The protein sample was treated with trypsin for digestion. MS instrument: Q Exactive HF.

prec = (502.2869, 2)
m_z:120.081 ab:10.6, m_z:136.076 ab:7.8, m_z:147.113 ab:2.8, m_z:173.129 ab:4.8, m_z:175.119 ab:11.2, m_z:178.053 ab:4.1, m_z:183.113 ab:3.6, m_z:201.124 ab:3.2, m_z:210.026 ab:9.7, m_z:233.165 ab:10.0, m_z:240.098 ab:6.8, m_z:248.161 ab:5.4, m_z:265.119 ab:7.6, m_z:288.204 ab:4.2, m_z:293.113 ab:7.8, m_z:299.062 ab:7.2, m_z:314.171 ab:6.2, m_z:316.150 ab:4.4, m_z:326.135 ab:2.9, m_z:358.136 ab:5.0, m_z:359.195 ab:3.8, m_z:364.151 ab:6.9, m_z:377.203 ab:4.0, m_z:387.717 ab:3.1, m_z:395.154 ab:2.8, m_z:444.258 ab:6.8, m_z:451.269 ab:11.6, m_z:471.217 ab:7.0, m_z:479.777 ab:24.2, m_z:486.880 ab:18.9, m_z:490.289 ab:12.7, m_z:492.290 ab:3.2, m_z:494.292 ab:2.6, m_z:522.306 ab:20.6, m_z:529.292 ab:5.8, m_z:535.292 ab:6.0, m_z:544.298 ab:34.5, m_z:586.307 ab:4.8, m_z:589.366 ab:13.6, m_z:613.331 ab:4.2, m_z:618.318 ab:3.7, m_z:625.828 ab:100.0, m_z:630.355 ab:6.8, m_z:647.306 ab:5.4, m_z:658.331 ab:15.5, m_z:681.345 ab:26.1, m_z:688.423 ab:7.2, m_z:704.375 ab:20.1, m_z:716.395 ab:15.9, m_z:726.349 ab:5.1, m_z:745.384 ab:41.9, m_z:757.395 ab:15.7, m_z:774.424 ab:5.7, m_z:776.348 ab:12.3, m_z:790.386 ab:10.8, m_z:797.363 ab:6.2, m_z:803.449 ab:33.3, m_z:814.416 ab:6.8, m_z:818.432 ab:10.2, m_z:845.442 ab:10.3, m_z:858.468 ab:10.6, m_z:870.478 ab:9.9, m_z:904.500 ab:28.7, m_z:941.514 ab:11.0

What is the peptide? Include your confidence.
VTDVVLETK [near certain, 99%]

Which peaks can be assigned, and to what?
147.113 (y1+), 173.129 (a2+), 183.113 (b2-H2O+), 201.124 (b2+), 248.161 (y2+), 316.150 (b3+), 359.195 (y3-H2O+), 377.203 (y3+), 490.289 (y4+), 688.423 (y6+), 803.449 (y7+), 904.500 (y8+)

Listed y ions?
y1, y2, y3, y4, y6, y7 and y8.

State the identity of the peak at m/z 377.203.
The peak at m/z 377.203 is the ion y3+, which here means the last 3 residues (ETK), charge 1+.

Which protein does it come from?
Uncharacterized protein (CHLRE_09g394917v5, A8J0C2), residues 246 to 254.